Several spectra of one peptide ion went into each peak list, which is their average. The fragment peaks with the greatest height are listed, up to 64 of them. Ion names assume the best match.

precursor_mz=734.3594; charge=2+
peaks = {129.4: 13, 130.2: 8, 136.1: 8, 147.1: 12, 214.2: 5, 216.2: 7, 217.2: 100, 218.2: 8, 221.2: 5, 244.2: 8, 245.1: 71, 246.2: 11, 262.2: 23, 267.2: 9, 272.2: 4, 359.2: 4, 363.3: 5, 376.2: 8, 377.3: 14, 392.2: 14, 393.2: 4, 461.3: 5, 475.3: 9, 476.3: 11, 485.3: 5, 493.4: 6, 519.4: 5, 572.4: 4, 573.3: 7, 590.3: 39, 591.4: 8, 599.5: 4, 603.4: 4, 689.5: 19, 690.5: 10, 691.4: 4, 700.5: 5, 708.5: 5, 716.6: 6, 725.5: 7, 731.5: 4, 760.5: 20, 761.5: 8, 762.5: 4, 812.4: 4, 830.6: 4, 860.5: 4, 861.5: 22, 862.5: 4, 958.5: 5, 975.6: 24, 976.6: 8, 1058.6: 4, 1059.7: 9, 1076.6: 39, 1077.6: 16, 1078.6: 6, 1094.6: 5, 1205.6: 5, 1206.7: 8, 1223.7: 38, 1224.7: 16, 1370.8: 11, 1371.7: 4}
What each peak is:
y1 +K	147.1
y2 +D	262.2
y3 +D	377.3
y4 +V	476.3
y5 +N	590.3
y6 +V	689.5
y7 +A	760.5
y8 +T	861.5
y9 +N	975.6
y10 +T	1076.6
y11 +F	1223.7
y12 +F	1370.8
b2 +PF	245.1
b3 +F	392.2
b4 +T	493.4
b6 +NT	708.5
y2-18	244.2
y3-18	359.2
y5-18	572.4
y5-17	573.3
y9-17	958.5
y10-18	1058.6
y11-18	1205.6
b4-18	475.3
b8-18	860.5
a2	217.2
p-18^2	725.5
b3 iso1	393.2
y5 iso1	591.4
y6 iso1	690.5
y8 iso1	862.5
y9 iso1	976.6
y10 iso1	1077.6
y11 iso1	1224.7
y12 iso1	1371.7
Best match: PFFTNTAVNVDDK (confidence 99%)
Formula: C66H98N16O22 | Theoretical neutral mass: 1466.7042 Da | Matched intensity: 77% | Order not fixed by the main ion series: none

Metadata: Source species: Zea mays. Fragmentation by HCD. Low-resolution MS/MS; allow 0.5 m/z on fragment masses.